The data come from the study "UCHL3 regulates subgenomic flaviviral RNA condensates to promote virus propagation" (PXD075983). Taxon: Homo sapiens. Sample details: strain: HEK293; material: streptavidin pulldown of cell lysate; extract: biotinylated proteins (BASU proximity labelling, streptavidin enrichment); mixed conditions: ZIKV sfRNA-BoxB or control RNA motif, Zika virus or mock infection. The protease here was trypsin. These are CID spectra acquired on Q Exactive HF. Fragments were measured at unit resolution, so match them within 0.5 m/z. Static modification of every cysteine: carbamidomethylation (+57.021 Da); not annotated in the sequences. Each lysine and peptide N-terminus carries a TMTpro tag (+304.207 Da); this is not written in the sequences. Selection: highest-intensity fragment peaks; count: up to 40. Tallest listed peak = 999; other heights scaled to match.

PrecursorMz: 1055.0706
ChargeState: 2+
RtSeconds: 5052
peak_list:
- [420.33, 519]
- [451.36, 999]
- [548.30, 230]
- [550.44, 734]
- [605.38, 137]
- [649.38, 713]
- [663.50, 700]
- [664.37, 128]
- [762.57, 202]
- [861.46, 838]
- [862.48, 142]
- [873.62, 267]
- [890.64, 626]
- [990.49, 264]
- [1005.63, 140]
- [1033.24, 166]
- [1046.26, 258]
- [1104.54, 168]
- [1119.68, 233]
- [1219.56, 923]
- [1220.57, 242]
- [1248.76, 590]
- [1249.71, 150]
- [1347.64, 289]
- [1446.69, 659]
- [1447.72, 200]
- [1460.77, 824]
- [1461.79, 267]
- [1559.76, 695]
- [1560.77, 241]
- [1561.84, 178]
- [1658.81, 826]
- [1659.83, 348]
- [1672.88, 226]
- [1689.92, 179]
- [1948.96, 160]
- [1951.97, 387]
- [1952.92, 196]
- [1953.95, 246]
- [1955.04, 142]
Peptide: DQTPDENDQVIVK
Conf.: near certain, 99%
Mods: only the fixed ones
Formula: C78[13C]14H151N19[15N]4O32
Calculated mass: 2108.1247 Da
Share of listed intensity explained: 91%
Cleavages seen: 11 of 12
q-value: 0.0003
Order not shown by the fragments: P4-D5
Annotated peaks: 451.36: y(1), 1219.56: b(8), 861.46: b(5), 1658.81: b(12), 1460.77: y(10), 550.44: y(2), 649.38: b(3), 663.50: y(3), 1559.76: b(11), 1446.69: b(10), 890.64: y(5), 1248.76: y(8), 420.33: b(1), 1659.83: b(12) M+1, 1347.64: b(9), 873.62: y(5)-NH3, 1461.79: y(10) M+1, 990.49: b(6), 1046.26: precursor-H2O++, 1220.57: b(8) M+1, 1560.77: b(11) M+1, 1119.68: y(7), 548.30: b(2), 1672.88: y(12)-NH3, 762.57: y(4), 1447.72: b(10) M+1, 1689.92: y(12), 1561.84: y(11), 1104.54: b(7), 1249.71: y(8) M+1, 862.48: b(5) M+1, 1005.63: y(6), 664.37: y(3) M+1